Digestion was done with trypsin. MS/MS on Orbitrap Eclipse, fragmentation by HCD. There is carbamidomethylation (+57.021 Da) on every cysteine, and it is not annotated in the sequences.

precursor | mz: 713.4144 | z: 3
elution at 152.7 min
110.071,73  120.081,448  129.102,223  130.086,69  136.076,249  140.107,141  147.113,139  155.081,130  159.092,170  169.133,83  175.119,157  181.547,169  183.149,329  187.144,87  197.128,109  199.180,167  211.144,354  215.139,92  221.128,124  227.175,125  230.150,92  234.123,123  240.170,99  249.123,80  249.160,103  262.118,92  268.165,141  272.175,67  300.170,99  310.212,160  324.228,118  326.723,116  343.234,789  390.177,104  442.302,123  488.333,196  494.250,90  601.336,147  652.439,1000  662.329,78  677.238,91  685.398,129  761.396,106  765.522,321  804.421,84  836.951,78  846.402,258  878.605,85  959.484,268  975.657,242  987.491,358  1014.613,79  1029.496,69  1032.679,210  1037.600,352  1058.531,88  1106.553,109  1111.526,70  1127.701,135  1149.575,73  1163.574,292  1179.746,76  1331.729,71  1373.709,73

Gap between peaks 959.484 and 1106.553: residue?
Here the gap is 147.069, a match for phenylalanine (F) with its residue mass of 147.068.

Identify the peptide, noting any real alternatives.
TKVMQEEIFGPILPIVPVK
Confidence in the match: 0.99
Next best: none

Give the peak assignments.
y1 (147.113); y3 (343.234); y4 (442.302); y6 (652.439); y6++ (326.723); y7 (765.522); y8 (878.605); y9 (975.657); y9++ (488.333); y10 (1032.679); y11 (1179.746); b2 (230.150); b7 (846.402); b8 (959.484); b9 (1106.553); b10 (1163.574); b12 (1373.709); y1-H2O (129.102); y1-NH3 (130.086); int GP (155.081); int VP-CO (169.133); int PI-CO (183.149); int VP (197.128); int IL-CO (199.180); int PI (211.144); int IL (227.175); int GPI (268.165); int PIV (310.212); int PIL (324.228); imm. F (120.081)

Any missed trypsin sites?
It contains 1, located after K2.

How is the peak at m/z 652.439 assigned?
What appears at m/z 652.439 is y6, namely the last 6 residues (PIVPVK), charge 1+.